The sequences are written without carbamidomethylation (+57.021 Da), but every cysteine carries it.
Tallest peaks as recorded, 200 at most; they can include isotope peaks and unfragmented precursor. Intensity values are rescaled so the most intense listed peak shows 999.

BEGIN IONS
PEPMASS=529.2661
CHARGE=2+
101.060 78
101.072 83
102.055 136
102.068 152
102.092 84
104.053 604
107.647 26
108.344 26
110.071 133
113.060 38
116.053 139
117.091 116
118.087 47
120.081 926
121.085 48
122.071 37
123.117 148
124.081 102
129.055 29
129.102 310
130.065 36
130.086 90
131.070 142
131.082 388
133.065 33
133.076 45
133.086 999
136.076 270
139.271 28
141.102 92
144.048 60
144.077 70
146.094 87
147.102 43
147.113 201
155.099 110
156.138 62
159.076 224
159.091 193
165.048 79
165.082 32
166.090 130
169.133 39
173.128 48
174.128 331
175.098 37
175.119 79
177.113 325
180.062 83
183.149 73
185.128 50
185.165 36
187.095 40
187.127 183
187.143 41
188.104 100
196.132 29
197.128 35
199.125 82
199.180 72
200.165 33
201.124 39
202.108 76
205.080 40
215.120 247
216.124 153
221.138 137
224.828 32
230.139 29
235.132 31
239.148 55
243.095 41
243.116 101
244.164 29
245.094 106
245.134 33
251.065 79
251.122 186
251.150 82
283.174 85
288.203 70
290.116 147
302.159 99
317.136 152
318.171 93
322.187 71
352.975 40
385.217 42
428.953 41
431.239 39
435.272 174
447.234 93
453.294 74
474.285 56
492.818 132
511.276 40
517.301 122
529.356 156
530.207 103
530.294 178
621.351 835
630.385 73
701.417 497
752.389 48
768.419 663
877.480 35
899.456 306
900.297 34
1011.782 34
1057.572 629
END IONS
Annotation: 322.187 (y2), 435.272 (y3), 621.351 (y4), 768.419 (y5), 899.456 (y6), 159.076 (b2), 290.116 (b3), 131.082 (a2), 104.053 (imm M), 120.081 (imm F), 159.091 (imm W), 121.085 (imm F isotope)
Leading candidate: SAMFWLRF
P(correct): 95%
Modified residues: none
Monoisotopic mass: 1056.5215 Da
Matched intensity: 30%
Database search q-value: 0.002
Protein: Mitochondrial-processing peptidase subunit beta (uqcrc1, Q6PBH6)
Neutral mass: 1056.518 Da

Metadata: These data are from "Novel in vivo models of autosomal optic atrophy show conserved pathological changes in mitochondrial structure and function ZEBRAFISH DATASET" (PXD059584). The sample is from Danio rerio. Experimental condition: material: larval heads. The protein sample was treated with trypsin for digestion. Instrument: Q Exactive. The software merged each recognised isotope cluster into one peak at charge 1.